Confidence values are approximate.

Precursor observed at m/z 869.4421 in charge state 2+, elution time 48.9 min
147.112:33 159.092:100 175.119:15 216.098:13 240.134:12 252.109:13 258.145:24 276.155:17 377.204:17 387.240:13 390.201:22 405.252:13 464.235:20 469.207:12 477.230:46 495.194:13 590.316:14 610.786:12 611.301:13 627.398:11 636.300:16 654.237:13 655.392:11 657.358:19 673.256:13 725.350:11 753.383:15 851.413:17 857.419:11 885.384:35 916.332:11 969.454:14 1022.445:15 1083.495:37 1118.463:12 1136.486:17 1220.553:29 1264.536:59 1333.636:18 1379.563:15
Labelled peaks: 147.112 is y1 +K, 276.155 is y2 +E, 390.201 is y4 +GG, 477.230 is y5 +S, 590.316 is y6 +I, 753.383 is y7 +Y, 969.454 is y9 +TD, 1083.495 is y10 +N, 1220.553 is y11 +H, 610.786 is y11²⁺, 1333.636 is y12 +L, 405.252 is b3 +KYI, 655.392 is b5 +LH, 258.145 is y2-H2O, 387.240 is b3-H2O, 627.398 is a5
Rank 1: KYILHNTDYISGGEK
Probability correct: 0.99
Molecular formula: C78H120N20O25; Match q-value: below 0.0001; Residues whose order the peaks leave open: K1-I3, T7-D8

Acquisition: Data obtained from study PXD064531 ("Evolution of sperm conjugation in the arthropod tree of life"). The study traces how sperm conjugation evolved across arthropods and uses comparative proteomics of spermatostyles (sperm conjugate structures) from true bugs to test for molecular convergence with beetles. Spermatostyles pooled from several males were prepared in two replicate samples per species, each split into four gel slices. Recorded for this sample: organism: Cuerna striata; material: spermatostyles (pooled from several males); extract: SDS-PAGE gel slice, in-gel tryptic digest; fraction: gel slice 3. Digestion was done with trypsin. The spectra were recorded on Orbitrap Fusion Lumos.